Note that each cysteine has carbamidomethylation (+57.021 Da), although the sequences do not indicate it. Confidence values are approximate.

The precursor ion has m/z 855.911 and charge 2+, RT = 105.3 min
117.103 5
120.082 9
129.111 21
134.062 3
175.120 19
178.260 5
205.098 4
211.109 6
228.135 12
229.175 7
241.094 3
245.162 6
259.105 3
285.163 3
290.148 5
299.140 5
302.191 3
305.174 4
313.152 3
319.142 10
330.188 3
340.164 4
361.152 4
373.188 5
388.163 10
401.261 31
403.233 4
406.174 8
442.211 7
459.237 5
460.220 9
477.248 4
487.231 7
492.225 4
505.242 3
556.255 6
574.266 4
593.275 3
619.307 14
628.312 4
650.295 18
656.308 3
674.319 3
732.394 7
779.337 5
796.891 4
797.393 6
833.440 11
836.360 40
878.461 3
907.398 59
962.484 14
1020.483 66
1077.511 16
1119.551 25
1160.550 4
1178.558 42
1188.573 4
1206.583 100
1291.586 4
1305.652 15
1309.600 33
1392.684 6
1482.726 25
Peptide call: FGNSVSVIAGEGTGMER 99%
PTMs: none | Explained intensity: 55% | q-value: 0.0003 | Organism: Rhizobium etli | Neutral mass: 1709.807 Da
What each peak is:
* 175.120 = y1
* 492.225 = y4
* 593.275 = y5
* 650.295 = y6
* 779.337 = y7
* 836.360 = y8
* 907.398 = y9
* 1020.483 = y10
* 1119.551 = y11
* 1206.583 = y12
* 1305.652 = y13
* 1392.684 = y14
* 205.098 = b2
* 319.142 = b3
* 406.174 = b4
* 505.242 = b5
* 1188.573 = y12-18
* 388.163 = b4-18
* 487.231 = b5-18
* 574.266 = b6-18
* 674.319 = b7-17
* 477.248 = a5
* 241.094 = GNS-18 internal
* 259.105 = GNS internal
* 120.082 = F immonium

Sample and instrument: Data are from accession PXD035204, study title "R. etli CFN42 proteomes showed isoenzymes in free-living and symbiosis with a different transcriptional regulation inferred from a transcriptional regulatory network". The biological source of the sample is Rhizobium etli CFN 42. Sample conditions: strain: CFN42; material: bacteroids from root nodules; setting: symbiosis with Phaseolus vulgaris; time: 18 days post-inoculation. The sample was digested using trypsin. Fragmentation: HCD; instrument: LTQ.